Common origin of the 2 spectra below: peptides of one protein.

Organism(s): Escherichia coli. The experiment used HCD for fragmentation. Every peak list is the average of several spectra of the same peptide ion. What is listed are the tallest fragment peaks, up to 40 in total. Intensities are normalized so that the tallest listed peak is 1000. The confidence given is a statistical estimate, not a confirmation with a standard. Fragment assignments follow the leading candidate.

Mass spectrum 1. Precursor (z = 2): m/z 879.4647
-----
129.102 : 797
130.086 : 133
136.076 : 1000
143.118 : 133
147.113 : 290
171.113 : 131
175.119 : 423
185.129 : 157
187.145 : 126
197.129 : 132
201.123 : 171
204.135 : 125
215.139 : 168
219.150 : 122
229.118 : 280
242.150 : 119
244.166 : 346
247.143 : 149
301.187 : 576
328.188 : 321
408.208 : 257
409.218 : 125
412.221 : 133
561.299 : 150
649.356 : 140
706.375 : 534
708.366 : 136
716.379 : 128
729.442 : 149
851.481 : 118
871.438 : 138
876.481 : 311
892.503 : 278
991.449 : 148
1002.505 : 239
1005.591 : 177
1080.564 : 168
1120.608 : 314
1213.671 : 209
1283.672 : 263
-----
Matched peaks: 175.119 = y1 +R, 729.442 = y6, 892.503 = y7 +Y, 1005.591 = y8 +L, 1120.608 = y9 +D, 1283.672 = y10 +Y, 229.118 = b2 +LD, 328.188 = b3 +V, 201.123 = a2, 136.076 = imm(Y)
Candidate sequences:
- LDVFYDLYNLAQKR (99%)

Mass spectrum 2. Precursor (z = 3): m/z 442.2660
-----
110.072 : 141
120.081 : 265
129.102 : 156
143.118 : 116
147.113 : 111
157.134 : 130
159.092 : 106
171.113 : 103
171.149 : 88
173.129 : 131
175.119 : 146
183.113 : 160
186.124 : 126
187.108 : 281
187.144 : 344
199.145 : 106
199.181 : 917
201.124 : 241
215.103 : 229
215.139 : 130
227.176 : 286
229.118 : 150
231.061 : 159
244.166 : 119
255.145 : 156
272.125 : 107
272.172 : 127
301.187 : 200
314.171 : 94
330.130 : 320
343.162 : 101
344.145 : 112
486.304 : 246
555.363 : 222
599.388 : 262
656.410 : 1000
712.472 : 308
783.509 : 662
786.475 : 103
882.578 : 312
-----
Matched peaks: 301.187 = y3 +PKG, 486.304 = y5 +KG, 599.388 = y6 +I, 712.472 = y7 +L, 783.509 = y8 +A, 882.578 = y9 +V, 229.118 = b2 +LD, 344.145 = b3 +D, 186.124 = y2-H2O, 187.108 = y2-NH3, 201.124 = a2, 314.171 = DVV internal, 330.130 = DDV internal
Candidate sequences:
- LDDVVALIKGPKG (99%)

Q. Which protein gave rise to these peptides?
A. Tail-specific protease (prc, P23865).

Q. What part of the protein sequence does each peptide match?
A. LDVFYDLYNLAQKR (109-122), LDDVVALIKGPKG (300-312).

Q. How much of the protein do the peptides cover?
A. 27 of the 682 residues, or 4%.